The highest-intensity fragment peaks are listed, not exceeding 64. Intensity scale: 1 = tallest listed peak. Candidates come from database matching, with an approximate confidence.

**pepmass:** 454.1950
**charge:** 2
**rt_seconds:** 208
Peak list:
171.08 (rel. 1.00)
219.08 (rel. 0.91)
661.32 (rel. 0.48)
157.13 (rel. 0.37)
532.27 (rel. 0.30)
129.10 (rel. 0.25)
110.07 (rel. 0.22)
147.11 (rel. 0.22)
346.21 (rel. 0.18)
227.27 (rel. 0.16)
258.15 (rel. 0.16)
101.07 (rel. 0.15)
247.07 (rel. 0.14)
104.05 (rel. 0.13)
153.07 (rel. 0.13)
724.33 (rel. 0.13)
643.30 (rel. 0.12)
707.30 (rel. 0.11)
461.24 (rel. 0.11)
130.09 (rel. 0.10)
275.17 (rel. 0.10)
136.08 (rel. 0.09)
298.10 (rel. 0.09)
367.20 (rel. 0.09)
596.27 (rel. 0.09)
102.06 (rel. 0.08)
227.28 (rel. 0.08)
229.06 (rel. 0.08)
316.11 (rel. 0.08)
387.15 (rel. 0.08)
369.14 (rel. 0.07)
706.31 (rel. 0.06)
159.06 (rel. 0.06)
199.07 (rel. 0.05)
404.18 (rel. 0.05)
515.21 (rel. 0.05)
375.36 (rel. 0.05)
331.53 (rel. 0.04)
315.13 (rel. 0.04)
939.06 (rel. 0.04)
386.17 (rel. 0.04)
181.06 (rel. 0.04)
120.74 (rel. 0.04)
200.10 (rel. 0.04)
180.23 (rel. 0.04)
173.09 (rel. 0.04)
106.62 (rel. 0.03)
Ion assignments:
- a2+, 219.08
- y6+, 661.32
- y5+, 532.27
- y1-H2O+, 129.10
- y1+, 147.11
- y3+, 346.21
- y2-NH3+, 258.15
- imm. Q, 101.07
- b2+, 247.07
- imm. M, 104.05
- y6-H2O+, 643.30
- y4+, 461.24
- y1-NH3+, 130.09
- y2+, 275.17
- internal EAD-H2O, 298.10
- imm. E, 102.06
- b2-H2O+, 229.06
- internal EAD, 316.11
- internal EADA, 387.15
- internal DAQ, 315.13
- internal ADAQ, 386.17
- internal AQ, 200.10
ID: DMEADAQK 0.99
Modified residues: none; Elemental formula: C35H58N10O16S; Monoisotopic mass: 906.3753 Da; Error: +0.2 ppm; Explained intensity: 55%; Cleavages seen: 6 of 7; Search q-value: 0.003; Residues the ladder does not order: D1-M2

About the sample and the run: Protein cleavage by trypsin. Fragmentation mode: HCD.